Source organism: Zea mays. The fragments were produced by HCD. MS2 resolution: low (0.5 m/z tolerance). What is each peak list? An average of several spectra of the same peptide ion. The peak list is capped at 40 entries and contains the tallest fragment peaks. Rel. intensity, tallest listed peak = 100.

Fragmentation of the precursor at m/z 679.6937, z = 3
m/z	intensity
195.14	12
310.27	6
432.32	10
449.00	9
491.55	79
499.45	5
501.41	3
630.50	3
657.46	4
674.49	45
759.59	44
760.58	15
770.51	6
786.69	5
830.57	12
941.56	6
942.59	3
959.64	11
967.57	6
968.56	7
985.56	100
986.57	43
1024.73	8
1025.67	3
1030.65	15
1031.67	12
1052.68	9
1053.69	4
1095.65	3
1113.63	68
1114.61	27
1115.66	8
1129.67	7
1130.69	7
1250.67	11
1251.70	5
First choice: RGTIVFLHGAPTQSFSYR, 0.90
Elemental formula: C93H141N27O25
Calculated monoisotopic mass: 2036.0592 Da
Explained intensity: 74%
Fragment matches: 491.55 [b9++], 499.45 [a5], 657.46 [b6-NH3], 674.49 [b6], 759.59 [a7], 967.57 [y8-H2O], 968.56 [y8-NH3], 985.56 [y8], 986.57 [y8 iso1], 1052.68 [b10], 1053.69 [b10 iso1], 1095.65 [y10-H2O], 1113.63 [y10], 1114.61 [y10 iso1], 1250.67 [y11], 1251.70 [y11 iso1]